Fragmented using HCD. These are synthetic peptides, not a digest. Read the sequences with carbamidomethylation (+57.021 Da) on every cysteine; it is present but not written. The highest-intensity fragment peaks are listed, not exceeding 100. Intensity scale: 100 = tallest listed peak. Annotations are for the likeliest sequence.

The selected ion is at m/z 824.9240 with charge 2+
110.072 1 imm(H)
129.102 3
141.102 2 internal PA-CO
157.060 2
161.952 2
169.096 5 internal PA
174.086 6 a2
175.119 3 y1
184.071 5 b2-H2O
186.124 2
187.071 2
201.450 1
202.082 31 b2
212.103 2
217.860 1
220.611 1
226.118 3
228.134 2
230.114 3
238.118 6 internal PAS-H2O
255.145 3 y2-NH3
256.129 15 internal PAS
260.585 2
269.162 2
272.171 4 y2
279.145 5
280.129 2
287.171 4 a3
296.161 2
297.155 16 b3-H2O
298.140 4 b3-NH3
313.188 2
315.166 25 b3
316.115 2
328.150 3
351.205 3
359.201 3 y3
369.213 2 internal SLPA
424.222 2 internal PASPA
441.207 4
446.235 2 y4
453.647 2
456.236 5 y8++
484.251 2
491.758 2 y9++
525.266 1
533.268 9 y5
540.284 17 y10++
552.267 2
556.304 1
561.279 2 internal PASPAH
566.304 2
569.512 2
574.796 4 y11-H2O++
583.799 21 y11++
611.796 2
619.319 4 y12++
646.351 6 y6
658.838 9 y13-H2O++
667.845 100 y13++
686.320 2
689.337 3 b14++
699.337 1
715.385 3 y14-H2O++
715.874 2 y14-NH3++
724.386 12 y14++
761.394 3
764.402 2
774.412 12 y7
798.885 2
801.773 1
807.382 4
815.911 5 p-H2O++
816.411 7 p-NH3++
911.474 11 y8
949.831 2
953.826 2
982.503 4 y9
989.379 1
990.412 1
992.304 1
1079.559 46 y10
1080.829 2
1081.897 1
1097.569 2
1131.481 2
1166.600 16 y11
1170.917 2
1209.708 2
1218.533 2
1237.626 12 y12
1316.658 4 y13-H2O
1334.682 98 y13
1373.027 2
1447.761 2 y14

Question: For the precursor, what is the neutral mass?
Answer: A neutral mass of 1647.833 Da follows from (m/z − 1.00728) × 2.

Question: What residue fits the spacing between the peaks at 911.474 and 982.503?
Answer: The peaks are 71.029 apart, matching alanine (A) with residue mass 71.037.

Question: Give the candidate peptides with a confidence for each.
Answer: {"NSLPASPAHQLSSSPR": "99%"}

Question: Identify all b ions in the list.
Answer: b2, b3 and b14.

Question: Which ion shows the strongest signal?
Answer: m/z 667.845 = y13++; the last 13 residues (PASPAHQLSSSPR), charge 2+.

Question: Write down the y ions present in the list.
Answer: y1, y2, y3, y4, y5, y6, y7, y8, y9, y10, y11, y12, y13 and y14.